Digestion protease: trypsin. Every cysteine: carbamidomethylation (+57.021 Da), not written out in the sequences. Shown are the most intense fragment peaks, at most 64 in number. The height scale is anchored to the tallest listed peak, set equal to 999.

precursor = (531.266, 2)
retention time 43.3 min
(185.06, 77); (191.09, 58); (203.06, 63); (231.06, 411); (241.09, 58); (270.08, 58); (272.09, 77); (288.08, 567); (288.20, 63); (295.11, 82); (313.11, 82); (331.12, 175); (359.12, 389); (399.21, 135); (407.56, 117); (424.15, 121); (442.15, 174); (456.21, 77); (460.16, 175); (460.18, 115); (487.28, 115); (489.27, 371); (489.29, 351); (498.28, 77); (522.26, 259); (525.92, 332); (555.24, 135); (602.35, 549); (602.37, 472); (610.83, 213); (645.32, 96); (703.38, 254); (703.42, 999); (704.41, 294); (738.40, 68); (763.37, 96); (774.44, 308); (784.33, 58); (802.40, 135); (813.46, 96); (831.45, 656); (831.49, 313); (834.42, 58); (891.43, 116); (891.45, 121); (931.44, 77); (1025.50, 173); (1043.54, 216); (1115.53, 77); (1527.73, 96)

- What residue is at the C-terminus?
  Residue: arginine (R).

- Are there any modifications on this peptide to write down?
  No, nothing to report.

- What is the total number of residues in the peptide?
  10 amino acid residues.

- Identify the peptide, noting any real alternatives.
  DDGATINSLR - 99%

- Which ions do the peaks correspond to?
  703.42: y(6); 831.45: y(8); 288.08: b(3); 602.35: y(5); 231.06: b(2); 359.12: b(4); 489.27: y(4); 774.44: y(7); 522.26: p-H2O^2+; 331.12: a(4); 460.16: b(5); 442.15: b(5)-H2O; 555.24: b(6)-H2O; 813.46: y(8)-H2O; 288.20: y(2); 270.08: b(3)-H2O

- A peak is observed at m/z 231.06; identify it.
  m/z 231.06, ion b(2), the first 2 residues (DD), charge 1+.

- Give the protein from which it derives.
  Cell division control protein 42 (D915_004684, A0A4E0S1H8), residues 125 to 134.

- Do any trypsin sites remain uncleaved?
  No missed cleavages.